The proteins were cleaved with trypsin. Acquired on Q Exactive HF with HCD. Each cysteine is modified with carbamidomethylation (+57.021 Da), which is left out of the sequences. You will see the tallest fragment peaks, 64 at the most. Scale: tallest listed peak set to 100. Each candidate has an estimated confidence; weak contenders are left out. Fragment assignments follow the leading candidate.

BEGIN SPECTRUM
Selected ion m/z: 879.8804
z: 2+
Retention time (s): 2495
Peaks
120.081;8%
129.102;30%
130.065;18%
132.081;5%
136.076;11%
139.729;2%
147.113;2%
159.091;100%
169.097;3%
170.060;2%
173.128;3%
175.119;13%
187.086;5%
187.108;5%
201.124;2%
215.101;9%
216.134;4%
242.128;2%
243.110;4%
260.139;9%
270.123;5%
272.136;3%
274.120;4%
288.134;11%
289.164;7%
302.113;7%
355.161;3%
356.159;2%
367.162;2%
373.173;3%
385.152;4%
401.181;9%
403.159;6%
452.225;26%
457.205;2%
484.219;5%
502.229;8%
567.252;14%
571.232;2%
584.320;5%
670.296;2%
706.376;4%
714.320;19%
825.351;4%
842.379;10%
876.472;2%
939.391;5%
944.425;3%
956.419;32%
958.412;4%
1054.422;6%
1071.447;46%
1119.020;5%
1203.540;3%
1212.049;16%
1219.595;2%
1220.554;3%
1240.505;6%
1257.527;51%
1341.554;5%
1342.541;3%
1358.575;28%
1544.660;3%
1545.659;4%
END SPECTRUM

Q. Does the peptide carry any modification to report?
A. The answer is no.

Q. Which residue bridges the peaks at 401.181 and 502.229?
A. The distance between the peaks is 101.048, which fits the residue mass of threonine (T), 101.048.

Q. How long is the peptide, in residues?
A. It has 13 residues.

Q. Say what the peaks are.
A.
y1	175.119
y2	289.164
y3	452.225
y4	567.252
y5	714.320
y6	842.379
y7	956.419
y8	1071.447
y9	1257.527
y10	1358.575
y11	1544.660
b2	215.101
b3	401.181
b4	502.229
y2-NH3	272.136
y6-NH3	825.351
y7-NH3	939.391
y8-NH3	1054.422
y9-NH3	1240.505
y10-NH3	1341.554
b4-H2O	484.219
b5-H2O	670.296
a2	187.108
NQ internal	243.110
WT-CO internal	260.139
WT-H2O internal	270.123
DW-CO internal	274.120
WT internal	288.134
DW internal	302.113
DWT-H2O internal	385.152
DWT internal	403.159
imm F	120.081
imm Y	136.076
imm W	159.091
y11 iso1	1545.659

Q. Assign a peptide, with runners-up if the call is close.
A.
1. VDWTWDNQFDYNR	99%

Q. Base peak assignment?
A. m/z 159.091 is identified as imm W, representing the immonium ion of tryptophan.